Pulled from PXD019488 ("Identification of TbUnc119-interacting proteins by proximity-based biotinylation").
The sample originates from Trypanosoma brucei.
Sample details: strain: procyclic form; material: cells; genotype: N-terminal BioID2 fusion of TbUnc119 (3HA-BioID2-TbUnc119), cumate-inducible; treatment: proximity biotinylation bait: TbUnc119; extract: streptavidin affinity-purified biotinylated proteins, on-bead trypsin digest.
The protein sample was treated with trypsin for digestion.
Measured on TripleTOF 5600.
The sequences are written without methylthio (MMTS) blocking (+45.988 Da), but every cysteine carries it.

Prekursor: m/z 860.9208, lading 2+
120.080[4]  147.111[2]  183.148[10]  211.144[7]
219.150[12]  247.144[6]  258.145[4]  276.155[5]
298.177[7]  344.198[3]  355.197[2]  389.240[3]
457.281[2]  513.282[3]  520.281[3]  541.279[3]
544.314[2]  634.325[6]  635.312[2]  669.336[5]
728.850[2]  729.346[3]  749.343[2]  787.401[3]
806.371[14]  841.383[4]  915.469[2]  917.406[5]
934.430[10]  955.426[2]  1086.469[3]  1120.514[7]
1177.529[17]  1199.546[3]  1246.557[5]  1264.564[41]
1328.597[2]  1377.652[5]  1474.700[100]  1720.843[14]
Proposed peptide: FVPISGWQGDNMIEK (prob. 99%)
PTMs: none
Molecular formula: C78H117N19O23S
Theoretical neutral mass: 1719.8290 Da
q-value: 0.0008
Measured neutral mass: 1719.827 Da
Peak identities: y13 (1474.700), y11 (1264.564), y10 (1177.529), y7 (806.371), precursor (1720.843), a2 (219.150), y8 (934.430), PI-CO internal (183.148), PI internal (211.144), PIS internal (298.177), y9 (1120.514), b2 (247.144), y5 (634.325), PISGWQ internal (669.336), y12 (1377.652), y8-NH3 (917.406), y2 (276.155), y11-H2O (1246.557), immonium F (120.080), y2-H2O (258.145), y13-NH3^2+ (729.346), b3 (344.198), y4 (520.281), PISGW internal (541.279), y3 (389.240), y13-H2O^2+ (728.850), PISG internal (355.197), b8 (915.469), b5 (544.314), y6 (749.343), y1 (147.111), b4 (457.281)